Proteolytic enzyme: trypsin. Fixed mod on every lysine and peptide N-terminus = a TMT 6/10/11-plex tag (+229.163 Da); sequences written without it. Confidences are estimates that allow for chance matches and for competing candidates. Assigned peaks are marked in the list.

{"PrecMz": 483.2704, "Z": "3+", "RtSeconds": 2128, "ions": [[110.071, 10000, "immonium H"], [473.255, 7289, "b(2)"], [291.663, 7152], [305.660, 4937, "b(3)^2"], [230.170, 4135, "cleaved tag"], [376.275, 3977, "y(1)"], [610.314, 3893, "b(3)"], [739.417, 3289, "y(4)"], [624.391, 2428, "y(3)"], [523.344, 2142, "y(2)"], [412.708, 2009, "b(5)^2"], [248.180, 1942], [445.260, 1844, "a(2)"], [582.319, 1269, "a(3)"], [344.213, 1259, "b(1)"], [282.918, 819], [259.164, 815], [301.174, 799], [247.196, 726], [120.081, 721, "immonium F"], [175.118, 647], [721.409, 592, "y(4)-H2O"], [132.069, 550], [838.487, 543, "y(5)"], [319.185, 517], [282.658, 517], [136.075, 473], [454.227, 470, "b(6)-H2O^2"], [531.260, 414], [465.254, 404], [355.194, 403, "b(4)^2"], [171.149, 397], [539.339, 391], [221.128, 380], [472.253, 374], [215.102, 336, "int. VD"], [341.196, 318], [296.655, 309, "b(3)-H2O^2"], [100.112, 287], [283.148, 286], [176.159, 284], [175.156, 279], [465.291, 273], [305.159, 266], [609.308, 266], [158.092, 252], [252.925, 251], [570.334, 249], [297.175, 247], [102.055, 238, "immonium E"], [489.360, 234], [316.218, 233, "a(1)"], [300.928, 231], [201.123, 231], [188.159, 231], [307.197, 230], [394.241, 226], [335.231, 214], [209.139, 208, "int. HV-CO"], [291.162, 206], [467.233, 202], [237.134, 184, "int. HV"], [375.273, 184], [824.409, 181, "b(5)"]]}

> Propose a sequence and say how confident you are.
NEHVDTFK
ID confidence: very strong

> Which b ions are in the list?
b1, b2, b3, b4 and b5.

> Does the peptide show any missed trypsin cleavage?
Zero missed sites.

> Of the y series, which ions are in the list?
y1, y2, y3, y4 and y5.